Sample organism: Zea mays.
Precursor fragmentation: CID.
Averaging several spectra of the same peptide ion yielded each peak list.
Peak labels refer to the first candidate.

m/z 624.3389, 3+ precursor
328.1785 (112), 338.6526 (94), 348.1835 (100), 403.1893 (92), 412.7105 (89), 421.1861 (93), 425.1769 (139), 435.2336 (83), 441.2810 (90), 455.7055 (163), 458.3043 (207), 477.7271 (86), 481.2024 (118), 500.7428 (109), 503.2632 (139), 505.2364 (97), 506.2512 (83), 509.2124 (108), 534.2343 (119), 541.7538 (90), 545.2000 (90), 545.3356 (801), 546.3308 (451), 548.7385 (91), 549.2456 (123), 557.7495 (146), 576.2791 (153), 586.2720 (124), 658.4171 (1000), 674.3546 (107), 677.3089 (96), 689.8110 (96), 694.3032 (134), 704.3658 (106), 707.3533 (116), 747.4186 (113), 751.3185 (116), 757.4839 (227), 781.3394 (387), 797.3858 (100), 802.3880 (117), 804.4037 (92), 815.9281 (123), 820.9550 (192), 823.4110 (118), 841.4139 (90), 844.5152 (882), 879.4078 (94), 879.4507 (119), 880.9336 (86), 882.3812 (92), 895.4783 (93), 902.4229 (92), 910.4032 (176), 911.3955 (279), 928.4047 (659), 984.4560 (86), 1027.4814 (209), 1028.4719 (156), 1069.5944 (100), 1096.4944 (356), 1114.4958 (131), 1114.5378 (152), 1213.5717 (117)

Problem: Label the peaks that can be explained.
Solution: 338.65 [b7-H2O 2+] | 425.18 [b4] | 441.28 [y4-NH3] | 455.71 [b9-H2O 2+] | 458.30 [y4] | 505.24 [b10-H2O 2+] | 545.34 [y5] | 546.33 [y5 isotope] | 557.75 [b11 2+] | 658.42 [y6] | 694.30 [b7] | 707.35 [b14 2+] | 757.48 [y7] | 781.34 [b8] | 820.96 [y16 2+] | 844.52 [y8] | 910.40 [b9-H2O] | 928.40 [b9] | 1027.48 [b10] | 1028.47 [b10 isotope] | 1096.49 [b11-H2O] | 1114.50 [b11] | 1213.57 [b12]

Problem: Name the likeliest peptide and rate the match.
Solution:
1. TEHGPTASFVSVLSGILR (confidence 99%)

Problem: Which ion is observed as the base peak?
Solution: That peak, m/z 658.4171, is y6: the last 6 residues (LSGILR), charge 1+.

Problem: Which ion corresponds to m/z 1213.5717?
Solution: Peak at m/z 1213.5717, assigned b12: the first 12 residues (TEHGPTASFVSV), charge 1+.

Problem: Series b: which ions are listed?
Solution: b4, b7, b8, b9, b10, b11, b12 and b14.